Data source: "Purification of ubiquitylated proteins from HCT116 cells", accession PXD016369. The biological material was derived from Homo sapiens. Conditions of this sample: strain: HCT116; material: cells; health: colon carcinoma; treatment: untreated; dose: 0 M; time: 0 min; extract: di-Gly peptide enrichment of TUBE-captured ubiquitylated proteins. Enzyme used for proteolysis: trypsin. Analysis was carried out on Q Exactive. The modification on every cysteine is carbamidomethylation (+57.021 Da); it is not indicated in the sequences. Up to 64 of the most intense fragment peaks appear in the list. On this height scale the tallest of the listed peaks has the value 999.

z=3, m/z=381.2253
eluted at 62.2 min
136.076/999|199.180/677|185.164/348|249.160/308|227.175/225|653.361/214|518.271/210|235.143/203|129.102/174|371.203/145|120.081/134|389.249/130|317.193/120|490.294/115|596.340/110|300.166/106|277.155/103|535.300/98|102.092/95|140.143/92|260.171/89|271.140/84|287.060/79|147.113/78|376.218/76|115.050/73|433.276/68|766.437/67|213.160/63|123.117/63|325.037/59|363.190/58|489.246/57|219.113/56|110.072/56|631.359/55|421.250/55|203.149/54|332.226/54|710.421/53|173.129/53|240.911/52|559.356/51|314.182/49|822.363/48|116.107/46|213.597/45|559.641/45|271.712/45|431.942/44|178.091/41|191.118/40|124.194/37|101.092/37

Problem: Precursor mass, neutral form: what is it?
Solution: 1140.654 Da, which is the difference m/z − 1.00728 multiplied by 3.

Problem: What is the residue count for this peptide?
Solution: Number of residues: 8.

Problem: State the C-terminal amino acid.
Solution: K, lysine.

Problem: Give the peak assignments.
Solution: y1 +K at 147.11, y2 +K[GG] at 389.25, y3 +T at 490.29, y4 +Y at 653.36, y5 +L at 766.44, b2 +IV at 213.16, b3 +Y at 376.22, y1-H2O at 129.10, a2 at 185.16, imm. Y at 136.08

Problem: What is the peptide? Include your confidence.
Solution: IVYLYTK[GG]K
Assignment confidence: near certain, 99%